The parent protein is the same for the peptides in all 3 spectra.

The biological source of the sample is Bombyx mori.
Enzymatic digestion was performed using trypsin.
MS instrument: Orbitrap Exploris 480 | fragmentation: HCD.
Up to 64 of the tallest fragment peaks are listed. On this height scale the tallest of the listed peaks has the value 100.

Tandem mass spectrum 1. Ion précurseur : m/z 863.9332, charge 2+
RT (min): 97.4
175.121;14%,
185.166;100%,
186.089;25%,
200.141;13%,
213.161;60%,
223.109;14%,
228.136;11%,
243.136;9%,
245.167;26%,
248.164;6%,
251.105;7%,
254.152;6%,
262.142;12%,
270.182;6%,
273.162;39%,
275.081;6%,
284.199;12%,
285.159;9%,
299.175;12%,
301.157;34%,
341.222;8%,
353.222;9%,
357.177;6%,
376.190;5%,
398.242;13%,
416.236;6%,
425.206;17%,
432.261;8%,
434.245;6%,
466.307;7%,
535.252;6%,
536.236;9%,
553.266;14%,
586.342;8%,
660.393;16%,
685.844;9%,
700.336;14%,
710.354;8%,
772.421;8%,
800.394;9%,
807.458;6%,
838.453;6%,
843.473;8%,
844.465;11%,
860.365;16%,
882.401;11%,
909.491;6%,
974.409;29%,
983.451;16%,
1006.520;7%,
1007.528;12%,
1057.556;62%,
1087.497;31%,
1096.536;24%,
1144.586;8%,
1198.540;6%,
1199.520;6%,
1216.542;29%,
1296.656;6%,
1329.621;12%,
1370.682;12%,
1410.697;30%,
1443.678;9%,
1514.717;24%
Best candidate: LVANLELNC[+57.0215]FQYDK
Match confidence: 99%
Alternatives: none in contention
Fragment matches: 185.166 is a2 | 213.161 is b2 | 1087.497 is y8 | 1216.542 is y9 | 974.409 is y7 | 186.089 is internal-AN | 1514.717 is y12 | 425.206 is y3 | 860.365 is y6 | 553.266 is y4 | 700.336 is y5 | 200.141 is internal-NL-CO | 398.242 is b4 | 262.142 is y2 | 1329.621 is y10 | 284.199 is b3 | 299.175 is internal-ANL | 228.136 is internal-NL | 1443.678 is y11 | 243.136 is internal-LE | 285.159 is internal-VAN | 536.236 is y4-NH3 | 1198.540 is y9-H2O | 357.177 is internal-NLE | 535.252 is y4-H2O | 1199.520 is y9-NH3 | 275.081 is internal-NC[+57.0215]

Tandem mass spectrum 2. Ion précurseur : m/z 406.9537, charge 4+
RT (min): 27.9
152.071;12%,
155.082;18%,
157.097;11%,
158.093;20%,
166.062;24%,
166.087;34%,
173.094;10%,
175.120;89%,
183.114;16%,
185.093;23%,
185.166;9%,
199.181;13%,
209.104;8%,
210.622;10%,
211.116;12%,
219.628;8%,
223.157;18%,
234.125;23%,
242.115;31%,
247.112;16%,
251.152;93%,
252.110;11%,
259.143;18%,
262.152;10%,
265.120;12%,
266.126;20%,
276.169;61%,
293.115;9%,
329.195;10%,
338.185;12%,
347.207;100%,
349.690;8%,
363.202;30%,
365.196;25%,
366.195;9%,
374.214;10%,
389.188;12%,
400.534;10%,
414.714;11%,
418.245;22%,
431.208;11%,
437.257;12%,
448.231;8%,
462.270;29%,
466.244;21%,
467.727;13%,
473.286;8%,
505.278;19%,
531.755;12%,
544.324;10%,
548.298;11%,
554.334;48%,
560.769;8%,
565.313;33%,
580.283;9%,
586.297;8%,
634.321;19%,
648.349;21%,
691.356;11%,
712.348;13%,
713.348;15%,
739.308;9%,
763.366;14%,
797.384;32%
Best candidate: LHNTPGAHYESAATR
Match confidence: 99%
Alternatives: none in contention
Fragment matches: 347.207 is y3 | 251.152 is b2 | 175.120 is y1 | 276.169 is y2 | 797.384 is y7 | 365.196 is b3 | 418.245 is y4 | 466.244 is b4 | 158.093 is y1-NH3 | 266.126 is internal-GAH | 634.321 is y6 | 505.278 is y5 | 259.143 is y2-NH3 | 223.157 is a2 | 155.082 is internal-PG | 467.727 is y8++ | 265.120 is internal-YE-CO | 531.755 is y10++ | 691.356 is b7 | 252.110 is internal-HN | 414.714 is b8++ | 173.094 is internal-AT | 329.195 is y3-H2O | 580.283 is y11++ | 293.115 is internal-YE | 560.769 is b10++ | 209.104 is internal-AH | 448.231 is b4-H2O

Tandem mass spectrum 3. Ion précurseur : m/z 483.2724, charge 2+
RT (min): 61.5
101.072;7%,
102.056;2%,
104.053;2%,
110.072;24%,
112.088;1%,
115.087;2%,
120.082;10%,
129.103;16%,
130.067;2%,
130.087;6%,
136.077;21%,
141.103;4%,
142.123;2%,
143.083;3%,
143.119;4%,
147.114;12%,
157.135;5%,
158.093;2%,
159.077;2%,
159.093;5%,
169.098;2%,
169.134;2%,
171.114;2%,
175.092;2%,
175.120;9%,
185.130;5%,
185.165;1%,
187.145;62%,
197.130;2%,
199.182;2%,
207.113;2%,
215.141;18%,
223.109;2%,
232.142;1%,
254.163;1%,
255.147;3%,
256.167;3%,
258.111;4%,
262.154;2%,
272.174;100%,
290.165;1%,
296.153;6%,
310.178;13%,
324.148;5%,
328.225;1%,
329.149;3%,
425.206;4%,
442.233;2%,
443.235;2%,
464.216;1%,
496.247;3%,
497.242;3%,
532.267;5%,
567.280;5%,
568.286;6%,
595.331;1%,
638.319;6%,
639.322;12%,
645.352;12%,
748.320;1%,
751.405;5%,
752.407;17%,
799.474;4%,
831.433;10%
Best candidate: TLLAAADYK
Match confidence: 99%
Alternatives: none in contention
Fragment matches: 187.145 is a2 | 136.077 is imm(Y) | 215.141 is b2 | 129.103 is y1-H2O | 310.178 is y2 | 147.114 is y1 | 638.319 is y6 | 130.087 is y1-NH3 | 751.405 is y7 | 567.280 is y5 | 425.206 is y3 | 258.111 is internal-AAD | 329.149 is internal-AAAD | 256.167 is internal-LAA | 496.247 is y4 | 197.130 is b2-H2O | 328.225 is b3

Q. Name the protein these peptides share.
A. Choline/carnitine acyltransferase domain-containing protein (A0A8R2ASD8).

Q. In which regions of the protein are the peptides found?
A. TLLAAADYK (229-237), LVANLELNCFQYDK (488-501), LHNTPGAHYESAATR (529-543).

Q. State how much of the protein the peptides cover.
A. 38 of 711 amino acid residues (5%).